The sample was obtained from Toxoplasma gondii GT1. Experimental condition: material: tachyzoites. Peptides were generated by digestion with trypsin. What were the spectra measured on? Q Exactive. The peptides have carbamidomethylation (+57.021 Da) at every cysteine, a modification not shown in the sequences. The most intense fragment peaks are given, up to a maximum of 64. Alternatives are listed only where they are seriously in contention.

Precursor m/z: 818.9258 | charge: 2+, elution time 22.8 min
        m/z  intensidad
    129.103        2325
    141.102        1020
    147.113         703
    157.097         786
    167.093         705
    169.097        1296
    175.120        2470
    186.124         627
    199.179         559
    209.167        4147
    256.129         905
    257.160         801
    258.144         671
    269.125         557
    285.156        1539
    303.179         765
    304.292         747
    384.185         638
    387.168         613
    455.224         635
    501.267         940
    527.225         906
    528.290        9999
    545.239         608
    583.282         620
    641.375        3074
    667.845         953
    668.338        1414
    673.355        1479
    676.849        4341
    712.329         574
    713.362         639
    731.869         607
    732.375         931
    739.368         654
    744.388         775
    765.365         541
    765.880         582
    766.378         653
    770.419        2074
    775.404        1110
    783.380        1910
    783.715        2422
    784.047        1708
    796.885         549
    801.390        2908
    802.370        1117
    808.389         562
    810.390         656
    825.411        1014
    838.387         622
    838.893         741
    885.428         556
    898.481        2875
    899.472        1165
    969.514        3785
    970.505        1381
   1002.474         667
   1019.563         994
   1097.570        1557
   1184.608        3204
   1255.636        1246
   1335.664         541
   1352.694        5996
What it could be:
1. VGQPASQAQELPQQR, 99%
Matched intensity: 61%
Bond coverage: 12 of 14
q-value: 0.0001
From protein: WD domain, G-beta repeat-containing protein (TGGT1_312260, S7UTH0)
Residues: 11-25
Taxon: Toxoplasma gondii
Peak annotations: a2+ (129.103) | internal PA-CO (141.102) | b2+ (157.097) | internal PA (169.097) | y1+ (175.120) | internal PAS (256.129) | a3+ (257.160) | b3+ (285.156) | y2+ (303.179) | internal QPAS (384.185) | internal PASQA (455.224) | y4+ (528.290) | internal PASQAQ (583.282) | y5+ (641.375) | y12-H2O++ (667.845) | b7+ (668.338) | y12++ (676.849) | y13-H2O++ (731.869) | y13-NH3++ (732.375) | b8+ (739.368) | y6+ (770.419) | y7+ (898.481) | y8+ (969.514) | y9+ (1097.570) | y10+ (1184.608) | y11+ (1255.636) | y12-NH3+ (1335.664) | y12+ (1352.694)